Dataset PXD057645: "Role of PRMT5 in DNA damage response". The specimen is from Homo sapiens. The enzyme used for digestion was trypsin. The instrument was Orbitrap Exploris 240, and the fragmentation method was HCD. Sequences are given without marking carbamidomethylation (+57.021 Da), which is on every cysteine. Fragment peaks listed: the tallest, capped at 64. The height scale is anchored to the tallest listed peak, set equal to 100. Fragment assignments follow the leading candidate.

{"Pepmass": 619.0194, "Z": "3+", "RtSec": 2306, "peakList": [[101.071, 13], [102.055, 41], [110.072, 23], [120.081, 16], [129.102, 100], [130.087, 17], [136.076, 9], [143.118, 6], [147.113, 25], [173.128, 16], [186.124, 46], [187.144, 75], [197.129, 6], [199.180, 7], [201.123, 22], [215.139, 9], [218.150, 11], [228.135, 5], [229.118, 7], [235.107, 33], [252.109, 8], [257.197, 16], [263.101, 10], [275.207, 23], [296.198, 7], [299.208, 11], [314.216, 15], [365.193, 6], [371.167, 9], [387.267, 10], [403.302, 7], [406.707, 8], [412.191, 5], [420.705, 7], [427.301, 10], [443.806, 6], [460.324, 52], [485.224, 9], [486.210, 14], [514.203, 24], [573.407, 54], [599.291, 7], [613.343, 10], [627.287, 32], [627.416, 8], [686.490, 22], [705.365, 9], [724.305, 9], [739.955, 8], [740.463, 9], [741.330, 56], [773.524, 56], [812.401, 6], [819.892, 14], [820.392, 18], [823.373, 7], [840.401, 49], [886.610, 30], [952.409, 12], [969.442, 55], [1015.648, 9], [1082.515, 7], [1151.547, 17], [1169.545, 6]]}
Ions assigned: imm E 102.055; imm H 110.072; imm F 120.081; y1-H2O 129.102; y1-NH3 130.087; y1 147.113; int(LS-CO) 173.128; int(GK) 186.124; int(LS) 201.123; int(IN) 228.135; int(VE) 229.118; a2 235.107; int(NH) 252.109; y2-H2O 257.197; b2 263.101; y2 275.207; int(LGK) 299.208; int(GKK) 314.216; int(NHI) 365.193; b6²⁺ 371.167; y7²⁺ 387.267; y3 403.302; b7-NH3²⁺ 412.191; b7²⁺ 420.705; int(LGKK) 427.301; y8²⁺ 443.806; y4 460.324; b8²⁺ 485.224; a4 486.210; b4 514.203; y5 573.407; a5 599.291; prec-NH3³⁺ 613.343; b5 627.287; y6 686.490; b6-NH3 724.305; y13²⁺ 739.955; y13²⁺ M+1 740.463; b6 741.330; y7 773.524; a7 812.401; b7-NH3 823.373; b7 840.401; y8 886.610; b8-NH3 952.409; b8 969.442; y9 1015.648; b9 1082.515; b10-H2O 1151.547; b10 1169.545
Peptide: DFNHINVELSLLGKKK (0.99)
Modifications: none
Calculated mass: 1854.0363 Da
Error: +0.0 ppm
Share of listed intensity explained: 84%
Bond coverage: 14 of 15
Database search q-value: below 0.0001
Precursor neutral mass: 1854.036 Da